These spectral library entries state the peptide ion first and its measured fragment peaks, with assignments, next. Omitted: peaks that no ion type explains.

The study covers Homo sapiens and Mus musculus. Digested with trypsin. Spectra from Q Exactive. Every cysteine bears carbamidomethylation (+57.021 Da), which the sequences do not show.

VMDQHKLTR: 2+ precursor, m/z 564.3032
84.081; 9 [imm K-NH3]
86.097; 9 [imm L/I]
101.071; 10 [imm Q]
104.053; 18 [imm M]
110.071; 16 [imm H]
175.118; 31 [y(1)]
203.121; 89 [a(2)]
231.116; 31 [b(2)]
244.092; 9 [int(DQ)]
266.161; 8 [int(HK)]
276.166; 27 [y(2)]
327.706; 16 [y(5)^2]
346.144; 10 [b(3)]
382.728; 24 [y(6)-H2O^2]
383.221; 49 [y(6)-NH3^2]
389.251; 37 [y(3)]
391.735; 16 [y(6)^2]
440.736; 10 [y(7)-NH3^2]
449.248; 71 [y(7)^2]
505.761; 8 [y(8)-H2O^2]
506.256; 12 [y(8)-NH3^2]
514.768; 100 [y(8)^2]
517.345; 49 [y(4)]
555.299; 15 [precursor-H2O^2]
555.795; 22 [precursor-NH3^2]
583.262; 10 [a(5)]
611.261; 6 [b(5)]
654.404; 61 [y(5)]
739.358; 7 [b(6)]
765.441; 10 [y(6)-NH3]
782.466; 23 [y(6)]
897.489; 70 [y(7)]
1028.521; 18 [y(8)]
Confidence: 0.99

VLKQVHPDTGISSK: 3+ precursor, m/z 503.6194
110.071; 27 [imm H]
129.102; 95 [y(1)-H2O]
130.086; 16 [y(1)-NH3]
147.113; 23 [y(1)]
185.165; 100 [a(2)]
213.086; 10 [int(PD)]
213.160; 18 [b(2)]
234.144; 20 [y(2)]
237.134; 10 [int(VH)]
242.186; 9 [int(LK)]
321.176; 25 [y(3)]
356.229; 9 [int(KQV)]
365.193; 10 [int(QVH)]
393.704; 8 [y(8)-H2O^2]
402.708; 46 [y(8)^2]
432.902; 11 [y(12)^3]
470.596; 17 [y(13)^3]
471.236; 13 [y(9)^2]
491.281; 7 [y(5)]
493.288; 29 [int(KQVH)]
575.796; 21 [y(11)-H2O^2]
576.291; 29 [y(11)-NH3^2]
584.802; 13 [y(11)^2]
592.329; 34 [y(6)]
639.843; 8 [y(12)-H2O^2]
648.849; 84 [y(12)^2]
707.356; 20 [y(7)]
786.400; 7 [y(8)-H2O]
804.409; 91 [y(8)]
923.460; 8 [y(9)-H2O]
941.468; 23 [y(9)]
1040.536; 14 [y(10)]
Confidence: 0.99